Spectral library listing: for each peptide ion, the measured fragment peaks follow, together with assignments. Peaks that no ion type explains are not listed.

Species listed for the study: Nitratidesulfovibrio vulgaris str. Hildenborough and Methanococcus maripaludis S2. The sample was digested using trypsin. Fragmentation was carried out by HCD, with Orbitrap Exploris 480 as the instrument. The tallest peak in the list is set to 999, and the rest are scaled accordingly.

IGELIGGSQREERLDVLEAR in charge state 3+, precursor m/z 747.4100
<pre>
171.114  56 (b2+)
175.120  163 (y1+)
185.166  85 (int(VL-CO))
213.160  51 (int(VL))
246.157  881 (y2+)
300.157  188 (b3+)
385.247  47 (a4+)
413.241  119 (b4+)
486.289  101 (y8++)
550.808  379 (y9++)
587.354  206 (y5+)
647.690  119 (y17+++)
648.025  158 (y17+++ iso1)
709.715  59 (y19+++)
710.044  87 (y19+++ iso1)
713.380  75 (b13++)
741.404  160 (precursor-H2O+++)
815.464  36 (y7+)
820.920  54 (y14-NH3++)
827.434  304 (b15++)
848.947  34 (y15-H2O++)
849.436  310 (y15-NH3++)
857.947  100 (y15++)
858.450  116 (y15++ iso1)
905.978  176 (y16-NH3++)
914.497  58 (y16++)
962.525  69 (y17-NH3++)
998.035  999 (b18++)
1027.037  36 (y18-NH3++)
1033.558  79 (b19++)
1034.055  128 (b19++ iso1)
1140.602  162 (b11+)
1269.650  42 (b12+)
</pre>
P(correct): 0.99

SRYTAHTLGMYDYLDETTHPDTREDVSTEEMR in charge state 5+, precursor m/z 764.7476
<pre>
110.072  350 (immonium H)
136.076  193 (immonium Y)
306.161  200 (y2+)
358.679  327 (b6++)
400.198  288 (b7-H2O++)
409.203  597 (b7++)
456.741  165 (b8-H2O++)
465.746  166 (b8++)
494.257  409 (b9++)
559.777  131 (b10++)
567.924  74 (y14+++)
579.291  176 (b5+)
635.290  52 (y16+++)
641.309  70 (b11++)
676.813  675 (y11++)
698.823  292 (b12++)
716.351  182 (b6+)
752.335  56 (y6+)
754.342  69 (y19+++)
761.148  482 (precursor-H2O^5)
761.347  997 (precursor-NH3^5)
761.547  999 (precursor-NH3^5 iso1)
761.746  684 (precursor-NH3^5 iso2)
761.945  298 (precursor-NH3^5 iso3)
780.354  146 (b13++)
782.853  745 (y13++)
808.701  104 (y20+++)
823.378  89 (b21+++)
847.040  127 (y21+++)
851.389  295 (y7+)
894.412  118 (b15++)
901.395  214 (y22+++)
945.077  66 (y23+++)
952.431  163 (y16++)
964.085  350 (y24+++)
1001.781  112 (y25+++)
1016.954  131 (y17++)
1035.465  52 (y26+++)
1074.473  281 (y18++)
1131.014  123 (y19++)
1212.542  61 (y20++)
1270.058  72 (y21++)
</pre>
P(correct): 0.99

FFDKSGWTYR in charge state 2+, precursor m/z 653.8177
<pre>
120.081  690 (immonium F)
136.076  72 (immonium Y)
175.119  108 (y1+)
244.131  172 (int(DK))
267.150  508 (a2+)
295.145  133 (b2+)
338.185  50 (y2+)
410.172  113 (b3+)
439.232  80 (y3+)
440.719  32 (y7-NH3++)
449.233  154 (y7++)
497.740  35 (y8-H2O++)
506.747  222 (y8++)
571.277  41 (y9-H2O++)
580.282  267 (y9++)
625.306  139 (b5+)
644.811  70 (precursor-H2O++)
751.348  49 (y6-H2O+)
769.365  999 (y6+)
897.460  354 (y7+)
995.462  58 (y8-NH3+)
1012.488  753 (y8+)
1159.554  99 (y9+)
</pre>
P(correct): 0.99

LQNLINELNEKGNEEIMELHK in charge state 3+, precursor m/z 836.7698
<pre>
104.053  142 (immonium M)
110.072  279 (immonium H)
129.103  603 (y1-H2O+)
147.114  120 (y1+)
200.140  163 (int(NL-CO))
225.124  212 (b2-NH3+)
228.135  198 (int(NL))
242.151  820 (b2+)
244.092  108 (int(NE))
266.162  105 (y2-H2O+)
284.172  321 (y2+)
339.166  163 (b3-NH3+)
341.219  114 (int(NLI))
356.194  576 (b3+)
357.179  203 (int(INE))
397.257  143 (y3+)
441.283  141 (a4+)
469.279  268 (b4+)
526.298  108 (y4+)
657.340  216 (y5+)
770.431  106 (y6+)
785.887  117 (y13++)
842.426  205 (y14++)
899.463  119 (y7+)
955.463  130 (y16-NH3++)
963.969  700 (y16++)
1011.999  156 (y17-NH3++)
1020.512  766 (y17++)
1077.058  241 (y18++)
1125.075  119 (y19-H2O++)
1125.566  316 (y19-NH3++)
1134.080  999 (y19++)
1189.587  131 (y20-NH3++)
1199.576  404 (y10+)
1327.653  123 (y11+)
</pre>
P(correct): 0.99